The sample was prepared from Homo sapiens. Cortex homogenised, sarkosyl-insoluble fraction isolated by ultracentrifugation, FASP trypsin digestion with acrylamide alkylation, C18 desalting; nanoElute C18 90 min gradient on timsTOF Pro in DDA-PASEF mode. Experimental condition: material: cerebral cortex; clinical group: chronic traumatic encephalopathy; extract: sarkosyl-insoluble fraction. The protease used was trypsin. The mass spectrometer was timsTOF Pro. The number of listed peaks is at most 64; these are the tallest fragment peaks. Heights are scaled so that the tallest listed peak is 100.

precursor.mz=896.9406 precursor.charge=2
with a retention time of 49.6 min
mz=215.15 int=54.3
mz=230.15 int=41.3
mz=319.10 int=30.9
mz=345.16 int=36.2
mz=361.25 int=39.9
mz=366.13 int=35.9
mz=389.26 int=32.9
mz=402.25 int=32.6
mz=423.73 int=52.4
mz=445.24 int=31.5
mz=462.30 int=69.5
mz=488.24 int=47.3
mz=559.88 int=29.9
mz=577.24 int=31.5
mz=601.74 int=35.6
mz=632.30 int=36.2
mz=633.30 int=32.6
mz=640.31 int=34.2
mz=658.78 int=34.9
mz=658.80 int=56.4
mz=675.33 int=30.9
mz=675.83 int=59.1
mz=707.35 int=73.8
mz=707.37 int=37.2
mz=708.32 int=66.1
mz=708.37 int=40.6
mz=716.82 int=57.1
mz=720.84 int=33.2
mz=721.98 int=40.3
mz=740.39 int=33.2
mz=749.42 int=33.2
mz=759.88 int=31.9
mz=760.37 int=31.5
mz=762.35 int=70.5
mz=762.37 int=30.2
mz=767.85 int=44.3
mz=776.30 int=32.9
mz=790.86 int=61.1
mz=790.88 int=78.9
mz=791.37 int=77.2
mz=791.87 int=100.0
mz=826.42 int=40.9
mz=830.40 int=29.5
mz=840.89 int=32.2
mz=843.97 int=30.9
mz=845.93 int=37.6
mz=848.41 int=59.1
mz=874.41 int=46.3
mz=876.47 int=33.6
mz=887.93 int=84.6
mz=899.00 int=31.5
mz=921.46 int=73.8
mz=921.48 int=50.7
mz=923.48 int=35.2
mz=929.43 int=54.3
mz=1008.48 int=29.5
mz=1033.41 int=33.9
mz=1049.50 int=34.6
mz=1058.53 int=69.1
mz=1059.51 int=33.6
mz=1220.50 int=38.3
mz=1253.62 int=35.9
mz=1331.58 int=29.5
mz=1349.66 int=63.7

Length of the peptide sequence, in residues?
Peptide length = 16 residues.

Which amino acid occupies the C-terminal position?
Lysine, K.

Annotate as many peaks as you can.
y3+ (361.25) | y4+ (462.30) | y6+ (749.42) | y8+ (921.48) | y9+ (1058.53) | y12+ (1349.66) | y12++ (675.33) | y13++ (762.35) | y14++ (790.86) | b9+ (929.43) | b12+ (1331.58) | b13++ (716.82) | y2-H2O+ (230.15) | parent-H2O++ (887.93) | internal-IGC[Propionamide] (345.16)

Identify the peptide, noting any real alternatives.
{"VIGC[Propionamide]SGFHGDC[Propionamide]LTLTK": 0.99}